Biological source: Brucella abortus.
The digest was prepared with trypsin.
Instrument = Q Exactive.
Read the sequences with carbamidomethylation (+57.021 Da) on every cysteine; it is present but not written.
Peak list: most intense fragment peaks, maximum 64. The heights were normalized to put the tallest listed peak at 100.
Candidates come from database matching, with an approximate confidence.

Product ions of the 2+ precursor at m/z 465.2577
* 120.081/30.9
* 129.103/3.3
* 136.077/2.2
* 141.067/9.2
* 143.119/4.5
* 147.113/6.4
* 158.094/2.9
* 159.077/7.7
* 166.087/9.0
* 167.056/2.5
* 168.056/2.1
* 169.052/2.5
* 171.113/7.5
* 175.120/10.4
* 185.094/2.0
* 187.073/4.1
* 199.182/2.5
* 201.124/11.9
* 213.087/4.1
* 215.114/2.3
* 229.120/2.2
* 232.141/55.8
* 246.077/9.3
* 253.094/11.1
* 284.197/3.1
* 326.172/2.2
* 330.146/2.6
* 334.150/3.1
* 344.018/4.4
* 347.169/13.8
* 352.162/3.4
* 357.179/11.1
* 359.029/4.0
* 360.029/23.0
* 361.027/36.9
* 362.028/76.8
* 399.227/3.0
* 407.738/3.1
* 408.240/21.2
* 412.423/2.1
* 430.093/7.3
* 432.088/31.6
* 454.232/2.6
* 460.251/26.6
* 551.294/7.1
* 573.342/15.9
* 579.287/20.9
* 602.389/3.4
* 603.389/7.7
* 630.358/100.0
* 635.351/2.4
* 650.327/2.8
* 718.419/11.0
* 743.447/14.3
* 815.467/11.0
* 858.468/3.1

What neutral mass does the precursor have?
It is 928.501 Da, since (m/z − 1.00728) × 2 gives that value.

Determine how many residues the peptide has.
Peptide length = 9 residues.

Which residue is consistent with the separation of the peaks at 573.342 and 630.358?
Observed 57.016, residue mass 57.021, matched to glycine (G).

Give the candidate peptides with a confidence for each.
1. ADIGLLDGR, probability 99%

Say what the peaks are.
- y1, 175.120
- y2, 232.141
- y3, 347.169
- y4, 460.251
- y5, 573.342
- y6, 630.358
- y7, 743.447
- y8, 858.468
- b2, 187.073
- b4, 357.179
- y1-NH3, 158.094
- y2-NH3, 215.114
- y3-NH3, 330.146
- a2, 159.077
- internal-IGL, 284.197
- internal-DIGL, 399.227

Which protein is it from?
Urease subunit alpha 1 (ureC1, Q93T81), residues 86 to 94.

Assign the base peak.
The identity of the m/z 630.358 peak is y6: the last 6 residues (GLLDGR), charge 1+.

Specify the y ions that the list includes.
y1, y2, y3, y4, y5, y6, y7 and y8.